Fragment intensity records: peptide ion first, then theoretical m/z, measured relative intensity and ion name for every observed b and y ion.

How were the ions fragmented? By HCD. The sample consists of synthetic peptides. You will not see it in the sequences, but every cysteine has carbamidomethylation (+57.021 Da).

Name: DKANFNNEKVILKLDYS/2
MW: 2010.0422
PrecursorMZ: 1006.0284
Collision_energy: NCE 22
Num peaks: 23
244.129 26 b2
429.209 26 b4
497.224 24 y4
576.278 26 b5
625.319 197 y5
690.321 19 b6
693.872 62 b12++
738.403 130 y6
757.920 364 b13++
814.462 475 b14++
848.949 42 y14++
851.487 113 y7
871.975 930 b15++
884.467 154 y15++
933.406 43 b8
948.515 382 y16++
950.556 31 y8
953.507 999 b16++
1061.501 42 b9
1078.651 28 y9
1160.569 64 b10
1273.654 86 b11
1386.738 68 b12

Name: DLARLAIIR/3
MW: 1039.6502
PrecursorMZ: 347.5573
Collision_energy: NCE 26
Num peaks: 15
144.605 1 y2++
175.119 37 y1
228.632 6 b4++
229.118 27 b2
285.174 3 b5++
288.203 63 y2
371.258 37 y6++
401.287 87 y3
406.777 999 y7++
456.257 21 b4
463.319 57 y8++
472.324 33 y4
569.341 14 b5
585.408 27 y5
640.378 17 b6

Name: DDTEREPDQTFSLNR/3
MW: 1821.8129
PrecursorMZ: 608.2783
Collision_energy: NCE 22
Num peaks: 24
175.119 79 y1
231.061 270 b2
289.162 67 y2
318.677 188 y5++
332.109 95 b3
369.201 106 y6++
402.246 181 y3
433.230 124 y7++
479.691 89 b8++
489.278 842 y4
539.270 255 y9++
543.720 429 b9++
594.244 723 b10++
636.346 999 y5
667.778 133 b11++
681.842 130 y11++
711.294 70 b12++
737.394 555 y6
746.363 214 y12++
796.887 661 y13++
865.453 97 y7
958.375 223 b8
1086.433 145 b9
1187.481 67 b10

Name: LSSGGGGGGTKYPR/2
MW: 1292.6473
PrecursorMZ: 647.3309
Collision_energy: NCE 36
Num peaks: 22
175.119 149 y1
201.123 234 b2
272.172 615 y2
389.714 115 y7++
418.225 240 y8++
435.235 382 y3
446.735 372 y9++
475.246 488 y10++
503.757 798 y11++
547.273 999 y12++
563.330 192 y4
590.789 740 y13++
664.378 120 y5
721.399 223 y6
778.421 325 y7
835.442 454 y8
892.464 567 y9
949.485 569 y10
1006.506 763 y11
1022.490 42 b12
1093.538 787 y12
1180.571 325 y13

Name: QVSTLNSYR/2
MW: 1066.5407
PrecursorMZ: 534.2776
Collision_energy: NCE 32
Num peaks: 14
175.119 69 y1
228.134 83 b2
315.166 16 b3
326.674 14 y5++
338.182 34 y2
377.198 3 y6++
416.214 10 b4
420.714 4 y7++
425.214 105 y3
539.257 425 y4
652.341 292 y5
753.389 174 y6
840.421 999 y7
939.489 65 y8

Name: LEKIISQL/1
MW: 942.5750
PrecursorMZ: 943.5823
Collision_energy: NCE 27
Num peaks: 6
371.229 373 b3
484.313 999 b4
597.397 600 b5
684.429 281 b6
701.456 226 y6
812.488 437 b7

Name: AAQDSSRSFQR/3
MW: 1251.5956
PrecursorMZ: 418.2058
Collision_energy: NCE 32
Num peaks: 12
143.081 179 b2
175.119 198 y1
271.140 9 b3
303.178 46 y2
347.193 28 y5++
390.709 87 y6++
434.225 701 y7++
450.246 43 y3
491.739 611 y8++
537.278 140 y4
555.768 999 y9++
591.286 502 y10++

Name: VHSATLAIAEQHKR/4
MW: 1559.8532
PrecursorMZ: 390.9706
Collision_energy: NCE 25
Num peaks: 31
175.119 91 y1
220.640 3 y3++
237.135 102 b2
248.629 9 b5++
256.809 6 y6+++
284.669 27 y4++
294.503 71 y7+++
303.214 51 y2
305.171 8 b6++
318.182 21 y8+++
324.167 32 b3
340.690 41 b7++
349.191 94 y5++
355.877 6 y9+++
384.709 999 y6++
395.204 45 b4
397.232 2 b8++
440.273 85 y3
441.251 758 y7++
442.249 88 y12+++
476.770 753 y8++
487.936 6 y13+++
496.251 290 b5
533.312 64 y9++
568.331 94 y4
583.836 6 y10++
609.336 191 b6
680.373 109 b7
697.374 95 y5
768.411 194 y6
881.495 7 y7

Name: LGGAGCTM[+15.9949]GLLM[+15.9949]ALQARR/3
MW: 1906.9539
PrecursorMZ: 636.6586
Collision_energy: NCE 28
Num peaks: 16
171.113 171 b2
175.119 57 y1
228.134 288 b3
299.171 125 b4
356.193 28 b5
357.722 9 y6++
431.240 9 y7++
487.782 31 y8++
572.835 175 y10++
646.352 169 y11++
696.876 410 y12++
776.891 267 y13++
805.402 999 y14++
840.921 166 y15++
869.431 363 y16++
897.942 837 y17++

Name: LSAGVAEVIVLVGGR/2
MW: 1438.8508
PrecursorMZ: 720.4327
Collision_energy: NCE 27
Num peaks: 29
175.119 12 y1
201.123 60 b2
232.140 27 y2
272.160 13 b3
289.162 223 y3
329.182 126 b4
388.230 160 y4
428.250 157 b5
471.293 40 y9++
499.287 61 b6
501.314 190 y5
600.383 251 y6
620.375 17 y13++
628.330 73 b7
663.891 9 y14++
713.467 441 y7
727.398 101 b8
812.535 322 y8
840.483 50 b9
939.551 44 b10
941.578 421 y9
1012.615 999 y10
1052.635 28 b11
1111.683 91 y11
1151.703 13 b12
1168.705 166 y12
1208.725 5 b13
1239.742 73 y13
1326.774 25 y14